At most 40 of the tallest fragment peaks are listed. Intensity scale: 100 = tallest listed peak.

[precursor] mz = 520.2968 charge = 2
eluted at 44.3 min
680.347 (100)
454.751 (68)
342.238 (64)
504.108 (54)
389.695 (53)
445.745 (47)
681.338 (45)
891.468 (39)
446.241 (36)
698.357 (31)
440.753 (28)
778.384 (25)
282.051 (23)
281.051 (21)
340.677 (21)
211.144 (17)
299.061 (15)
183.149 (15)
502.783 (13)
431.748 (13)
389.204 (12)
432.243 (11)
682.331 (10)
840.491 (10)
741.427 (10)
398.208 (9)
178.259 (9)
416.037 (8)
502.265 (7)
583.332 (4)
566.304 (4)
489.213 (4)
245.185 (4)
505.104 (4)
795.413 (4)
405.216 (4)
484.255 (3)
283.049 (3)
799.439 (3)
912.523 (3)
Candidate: QAVRQDPLL - confident, 99%
PTMs: none
Formula: C45H78N14O14
Theoretical neutral mass: 1038.5822 Da
Precursor mass error: -3.0 ppm
Matched intensity: 67%
Bond coverage: 6 of 8
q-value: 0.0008
Taxon: Homo sapiens
Observed mass: 1038.579 Da
Peak labels: 183.149 is internal PL-CO | 211.144 is internal PL | 245.185 is y2 | 340.677 is b6-H2O++ | 342.238 is y3 | 389.204 is b7-H2O++ | 389.695 is b7-NH3++ | 398.208 is b7++ | 445.745 is b8-H2O++ | 446.241 is b8-NH3++ | 454.751 is b8++ | 566.304 is b5-NH3 | 583.332 is b5 | 680.347 is b6-H2O | 698.357 is b6 | 741.427 is y6 | 778.384 is b7-NH3 | 795.413 is b7 | 840.491 is y7 | 891.468 is b8-NH3

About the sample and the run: The sample derives from Homo sapiens. Sample conditions: material: brain tumor tissue; clinical group: medulloblastoma; extract: HLA class I immunoprecipitation (W6/32). Data were acquired on peptides that had not been treated with a protease. Fragmentation was carried out by CID, with Orbitrap Fusion Lumos as the instrument.